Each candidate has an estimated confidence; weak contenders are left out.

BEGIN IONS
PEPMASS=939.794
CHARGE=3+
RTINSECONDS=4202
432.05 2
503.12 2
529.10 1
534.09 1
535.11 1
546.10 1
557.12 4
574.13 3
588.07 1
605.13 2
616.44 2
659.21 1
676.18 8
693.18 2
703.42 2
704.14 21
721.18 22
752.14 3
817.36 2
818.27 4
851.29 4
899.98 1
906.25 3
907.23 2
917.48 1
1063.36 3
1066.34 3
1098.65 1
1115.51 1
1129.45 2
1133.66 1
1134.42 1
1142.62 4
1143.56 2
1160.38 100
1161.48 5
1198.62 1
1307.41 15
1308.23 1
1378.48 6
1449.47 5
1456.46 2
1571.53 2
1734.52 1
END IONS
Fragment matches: y20(2+) = 1142.62 | b7 = 906.25 | b14(2+) = 818.27
Rank 1: YLQQ[+0.9840]PDC[+57.0215]LLVGTNMDNRLPLENGR, 0.30 / YLQ[+0.9840]QPDC[+57.0215]LLVGTNMDNRLPLENGR, 0.25 / something else, 0.45
Same sequence; the site is what is uncertain.
Observed mass: 2816.360 Da

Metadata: The proteins underwent trypsin digestion. Precursor fragmentation: CID. Fragment tolerance: 0.5 m/z.